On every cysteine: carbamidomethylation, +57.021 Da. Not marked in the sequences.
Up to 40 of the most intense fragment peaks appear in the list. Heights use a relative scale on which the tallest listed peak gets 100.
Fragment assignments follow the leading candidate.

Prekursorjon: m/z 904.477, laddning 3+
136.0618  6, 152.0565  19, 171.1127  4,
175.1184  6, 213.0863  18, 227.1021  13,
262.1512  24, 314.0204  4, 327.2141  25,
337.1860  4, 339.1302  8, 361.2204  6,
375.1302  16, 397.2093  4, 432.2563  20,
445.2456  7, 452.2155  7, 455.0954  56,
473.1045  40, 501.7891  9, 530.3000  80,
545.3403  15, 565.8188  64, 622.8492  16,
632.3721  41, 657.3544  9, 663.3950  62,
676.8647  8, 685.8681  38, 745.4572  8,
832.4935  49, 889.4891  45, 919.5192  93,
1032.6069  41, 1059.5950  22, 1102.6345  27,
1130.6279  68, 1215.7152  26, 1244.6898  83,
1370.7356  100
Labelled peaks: 175.12 [y1]; 262.15 [y2]; 361.22 [y3]; 432.26 [y4]; 545.34 [y5]; 632.37 [y6]; 745.46 [y7]; 832.49 [y8]; 919.52 [y9]; 1032.61 [y10]; 1244.69 [y12]; 622.85 [y12^2]; 171.11 [b2]; 327.21 [b3]; 663.40 [b7]; 889.49 [b9]; 445.25 [b9^2]; 501.79 [b10^2]; 1059.60 [b11]; 530.30 [b11^2]; 1130.63 [b12]; 565.82 [b12^2]; 657.35 [y13-H3PO4^2]; 1370.74 [y14-H3PO4]; 685.87 [y14-H3PO4^2]; 1102.63 [a12]; 213.09 [int PD]; 227.10 [int PE]; 337.19 [int PPAA]; 397.21 [int PELG]
Sequence: VARPPAAPELGALGS(+79.97)PDLSSLSLAVSR (99%)
Monoisotopic mass: 2710.4055 Da
Cleavages seen: 18 of 26
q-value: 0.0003
Protein match: Transcription factor RelB (RELB, Q01201)
Measured neutral mass: 2710.409 Da

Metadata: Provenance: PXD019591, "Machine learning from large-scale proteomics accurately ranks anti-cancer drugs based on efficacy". This sample is of Homo sapiens origin. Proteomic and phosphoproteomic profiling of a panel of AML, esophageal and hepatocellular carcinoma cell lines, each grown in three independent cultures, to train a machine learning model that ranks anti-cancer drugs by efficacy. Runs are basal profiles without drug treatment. Sample details: material: cancer cell line. The digest was prepared with trypsin. Instrument | Q Exactive Plus.